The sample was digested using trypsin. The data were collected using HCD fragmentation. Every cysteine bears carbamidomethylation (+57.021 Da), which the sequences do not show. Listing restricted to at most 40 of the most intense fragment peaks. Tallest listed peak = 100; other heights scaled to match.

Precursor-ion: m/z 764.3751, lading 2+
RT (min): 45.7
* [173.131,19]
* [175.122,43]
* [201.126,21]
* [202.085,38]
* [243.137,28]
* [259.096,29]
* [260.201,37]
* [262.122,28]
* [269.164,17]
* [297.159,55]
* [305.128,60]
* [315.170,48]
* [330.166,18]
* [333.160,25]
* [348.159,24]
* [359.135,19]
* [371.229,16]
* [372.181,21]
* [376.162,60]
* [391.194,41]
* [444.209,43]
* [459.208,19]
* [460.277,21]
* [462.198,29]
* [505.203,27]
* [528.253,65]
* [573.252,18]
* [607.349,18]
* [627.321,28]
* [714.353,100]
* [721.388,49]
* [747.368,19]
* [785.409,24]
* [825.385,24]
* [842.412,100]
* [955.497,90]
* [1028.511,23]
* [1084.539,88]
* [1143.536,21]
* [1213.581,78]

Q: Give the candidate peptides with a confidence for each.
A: [Carbamyl]-ASLEELQSVHSER [0.99]

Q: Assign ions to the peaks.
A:
175.122 → y1
202.085 → b2
297.159 → b3-H2O
315.170 → b3
330.166 → internal-SLE
391.194 → y3
444.209 → b4
459.208 → internal-SLEE
528.253 → y4
573.252 → b5
627.321 → y5
714.353 → y6
825.385 → y7-NH3
842.412 → y7
955.497 → y8
1084.539 → y9
1213.581 → y10

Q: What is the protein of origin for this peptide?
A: Histone deacetylase 7 (HDAC7, Q8WUI4), residues 572 to 584.

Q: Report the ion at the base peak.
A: At m/z 714.353: y6, corresponding to the last 6 residues (SVHSER), charge 1+.

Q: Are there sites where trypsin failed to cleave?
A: No.